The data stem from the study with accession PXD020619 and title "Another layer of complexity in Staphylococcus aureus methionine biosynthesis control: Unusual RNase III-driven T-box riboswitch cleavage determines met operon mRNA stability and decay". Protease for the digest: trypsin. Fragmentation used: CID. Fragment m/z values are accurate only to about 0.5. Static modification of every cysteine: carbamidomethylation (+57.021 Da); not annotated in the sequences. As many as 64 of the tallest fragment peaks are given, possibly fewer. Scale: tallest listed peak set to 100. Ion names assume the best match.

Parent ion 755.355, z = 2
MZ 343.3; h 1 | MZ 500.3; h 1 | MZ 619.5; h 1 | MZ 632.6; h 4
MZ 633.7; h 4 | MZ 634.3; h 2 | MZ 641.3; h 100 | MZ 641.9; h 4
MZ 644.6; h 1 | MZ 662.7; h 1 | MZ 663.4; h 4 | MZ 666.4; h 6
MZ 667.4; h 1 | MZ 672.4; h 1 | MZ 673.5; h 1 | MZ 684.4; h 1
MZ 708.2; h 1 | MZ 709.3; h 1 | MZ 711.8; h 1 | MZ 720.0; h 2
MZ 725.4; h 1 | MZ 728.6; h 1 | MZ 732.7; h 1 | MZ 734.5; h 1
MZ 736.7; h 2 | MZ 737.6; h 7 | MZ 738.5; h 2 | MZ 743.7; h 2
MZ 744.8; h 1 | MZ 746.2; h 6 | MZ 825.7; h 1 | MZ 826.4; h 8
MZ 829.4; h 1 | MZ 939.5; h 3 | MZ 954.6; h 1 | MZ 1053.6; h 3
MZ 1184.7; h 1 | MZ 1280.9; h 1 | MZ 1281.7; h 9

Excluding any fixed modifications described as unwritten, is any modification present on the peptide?
Yes. To report: a heavy SILAC label on K12.

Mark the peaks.
663.4 -> y5, 826.4 -> y6 +Y, 939.5 -> y7 +L, 1053.6 -> y8 +N, 1281.7 -> y10 +PM, 641.3 -> y10++, 632.6 -> y10-H2O++, 666.4 -> b6-H2O

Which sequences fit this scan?
EVPMNLYYETDK[+8.0142]
Assignment confidence: 99%

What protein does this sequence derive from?
Glucose-6-phosphate 1-dehydrogenase (zwf, A0A0H3KGM7), residues 359 to 370.

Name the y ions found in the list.
y5, y6, y7, y8 and y10.